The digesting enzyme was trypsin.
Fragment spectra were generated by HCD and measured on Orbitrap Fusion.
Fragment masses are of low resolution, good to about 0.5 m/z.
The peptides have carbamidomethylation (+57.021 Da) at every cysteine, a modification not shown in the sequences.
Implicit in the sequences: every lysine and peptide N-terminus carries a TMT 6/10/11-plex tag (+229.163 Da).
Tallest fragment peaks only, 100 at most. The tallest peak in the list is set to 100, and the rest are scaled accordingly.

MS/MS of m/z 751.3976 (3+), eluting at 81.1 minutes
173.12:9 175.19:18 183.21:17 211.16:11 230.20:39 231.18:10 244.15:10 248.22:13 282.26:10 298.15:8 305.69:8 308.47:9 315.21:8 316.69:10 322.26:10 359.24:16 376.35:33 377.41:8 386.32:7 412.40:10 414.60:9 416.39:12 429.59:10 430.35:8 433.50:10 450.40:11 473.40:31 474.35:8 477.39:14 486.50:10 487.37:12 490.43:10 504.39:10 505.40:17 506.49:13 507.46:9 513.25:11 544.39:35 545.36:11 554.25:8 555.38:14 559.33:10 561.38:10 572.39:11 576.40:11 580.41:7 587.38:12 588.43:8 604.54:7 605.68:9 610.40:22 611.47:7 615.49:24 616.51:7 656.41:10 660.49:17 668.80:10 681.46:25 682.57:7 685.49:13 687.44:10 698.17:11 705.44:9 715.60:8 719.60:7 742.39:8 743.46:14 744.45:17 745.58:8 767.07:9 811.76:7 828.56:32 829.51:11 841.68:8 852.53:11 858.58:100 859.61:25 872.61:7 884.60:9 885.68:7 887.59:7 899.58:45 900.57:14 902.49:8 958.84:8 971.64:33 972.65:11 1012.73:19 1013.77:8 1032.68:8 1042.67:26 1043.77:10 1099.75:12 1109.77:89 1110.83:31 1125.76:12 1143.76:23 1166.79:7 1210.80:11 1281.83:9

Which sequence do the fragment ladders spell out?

The precursor m/z of 751.3976 at charge 3+ translates to a neutral mass of 2251.171 Da.

y ladder, read from the C-terminal end, beginning with water plus a proton (19.018):
y1 175.19: +156.17 = R
y3 359.24: +184.05 = a gap consistent with A + L/I, or P + S
y4 473.40: +114.16 = N
y5 610.40: +137.00 = H
y6 681.46: +71.06 = A
y7 828.56: +147.10 = F
y8 899.58: +71.02 = A
y9 1012.73: +113.15 = L/I
y10 1109.77: +97.04 = P
y11 1210.80: +101.03 = T
y12 1281.83: +71.03 = A
Interval from the last y ion to the full peptide (MH+): 970.35 = a gap that this step does not resolve

From a start of one proton (1.007), the b ions read from the N-terminal end:
b1 416.39: +415.38 = W with the terminal +229.16
b2 544.39: +128.00 = Q
b3 615.49: +71.10 = A
b4 743.46: +127.97 = Q
b5 858.58: +115.12 = D
b6 971.64: +113.06 = L/I
b7 1042.67: +71.03 = A
b8 1143.76: +101.09 = T

So far the sequence reads WQAQDLATPLAFAHN<184.05>R, with masses in place of the unread parts. Mass does not tell L from I, so L stands for either.

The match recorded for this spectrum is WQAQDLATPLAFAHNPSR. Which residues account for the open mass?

184.05 Da is PS, whose residues add up to 184.085.
Total: 2251.170 Da calculated, 2251.171 Da from the precursor.

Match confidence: confident
Fragment assignments: y1 (175.19), y3 (359.24), b1 (416.39), y8++ (450.40), y4 (473.40), y4 M+1 (474.35), b2 (544.39), b2 M+1 (545.36), y10++ (555.38), a3 (587.38), y5 (610.40), y5 M+1 (611.47), b3 (615.49), b3 M+1 (616.51), y6 (681.46), y6 M+1 (682.57), y13++ (698.17), a4 (715.60), b4 (743.46), y7 (828.56), y7 M+1 (829.51), b5 (858.58), b5 M+1 (859.61), y8 (899.58), y8 M+1 (900.57), b6 (971.64), b6 M+1 (972.65), y9 (1012.73), y9 M+1 (1013.77), b7 (1042.67), b7 M+1 (1043.77), y10 (1109.77), y10 M+1 (1110.83), b8-H2O (1125.76), b8 (1143.76), y11 (1210.80), y12 (1281.83)